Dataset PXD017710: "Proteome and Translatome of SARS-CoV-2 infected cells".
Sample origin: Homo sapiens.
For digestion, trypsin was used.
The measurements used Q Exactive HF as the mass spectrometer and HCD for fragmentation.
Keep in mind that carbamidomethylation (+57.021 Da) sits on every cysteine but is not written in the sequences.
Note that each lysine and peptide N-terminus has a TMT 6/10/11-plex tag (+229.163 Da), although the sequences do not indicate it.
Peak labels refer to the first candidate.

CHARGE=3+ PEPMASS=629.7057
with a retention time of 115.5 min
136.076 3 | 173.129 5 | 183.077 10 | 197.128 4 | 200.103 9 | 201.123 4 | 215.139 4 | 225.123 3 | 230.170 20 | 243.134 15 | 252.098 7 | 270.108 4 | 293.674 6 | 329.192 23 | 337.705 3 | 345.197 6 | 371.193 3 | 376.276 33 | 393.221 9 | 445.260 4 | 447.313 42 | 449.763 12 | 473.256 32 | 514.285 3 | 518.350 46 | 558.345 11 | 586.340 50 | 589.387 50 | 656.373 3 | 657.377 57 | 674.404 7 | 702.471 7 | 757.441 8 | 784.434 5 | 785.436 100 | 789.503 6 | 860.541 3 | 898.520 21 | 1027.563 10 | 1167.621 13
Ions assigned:
y1 +K 376.28
y2 +A 447.31
y3 +A 518.35
y4 +A 589.39
y5 +L 702.47
y6 +S 789.50
y7 +A 860.54
b1 +D 345.20
b2 +Q 473.26
b3 +I 586.34
b4 +A 657.38
b5 +Q 785.44
b6 +L 898.52
b7 +E 1027.56
b9-H2O 1167.62
a2 445.26
a3 558.35
a5 757.44
internal-SL-CO 173.13
internal-AQ 200.10
internal-SL 201.12
internal-LE-CO 215.14
internal-LE-H2O 225.12
internal-LE 243.13
internal-QLE 371.19
whole tag 230.17
Sequences that fit:
#1 DQIAQLEASLAAAK (99%)
Precursor error: +3.9 ppm
Cleavages seen: 13 of 13
Species: Homo sapiens
Neutral mass: 1886.095 Da